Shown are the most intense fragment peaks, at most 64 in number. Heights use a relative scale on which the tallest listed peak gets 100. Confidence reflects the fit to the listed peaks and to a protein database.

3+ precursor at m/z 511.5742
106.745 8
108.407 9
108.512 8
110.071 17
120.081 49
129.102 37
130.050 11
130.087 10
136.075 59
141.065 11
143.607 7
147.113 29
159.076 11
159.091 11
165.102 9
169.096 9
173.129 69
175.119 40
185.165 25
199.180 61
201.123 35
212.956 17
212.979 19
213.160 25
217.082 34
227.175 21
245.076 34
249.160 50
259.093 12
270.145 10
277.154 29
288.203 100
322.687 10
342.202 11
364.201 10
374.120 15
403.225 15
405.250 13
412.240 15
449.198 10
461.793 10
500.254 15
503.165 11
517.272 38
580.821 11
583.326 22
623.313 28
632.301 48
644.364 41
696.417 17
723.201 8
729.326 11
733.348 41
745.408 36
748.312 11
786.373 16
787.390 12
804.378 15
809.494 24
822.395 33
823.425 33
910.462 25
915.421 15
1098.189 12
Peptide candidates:
1) LLDEEEATDNDLR - secure
Share of listed intensity explained: 31%; Backbone bonds with an ion: 9 of 12; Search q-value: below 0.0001; Protein match: Programmed cell death 6-interacting protein (PDCD6IP, E1BKM4); Protein positions: 462-474; Measured neutral mass: 1531.701 Da; Residues the ladder does not order: none
Matched peaks:
- 175.119: y1 +R
- 288.203: y2 +L
- 403.225: y3 +D
- 517.272: y4 +N
- 632.301: y5 +D
- 733.348: y6 +T
- 804.378: y7 +A
- 227.175: b2 +LL
- 342.202: b3 +D
- 729.326: b6 +EEE
- 500.254: y4-NH3
- 786.373: y7-H2O
- 915.421: y8-H2O
- 199.180: a2
- 374.120: int. DEE
- 503.165: int. DEEE

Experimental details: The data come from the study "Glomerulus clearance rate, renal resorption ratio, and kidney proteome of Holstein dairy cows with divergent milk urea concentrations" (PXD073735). Taxon: Bos taurus. Sample details: strain: German Holstein; material: kidney cortex and medulla; medium: total mixed ration, 15% crude protein. For digestion, trypsin was used. Run on Q Exactive HF.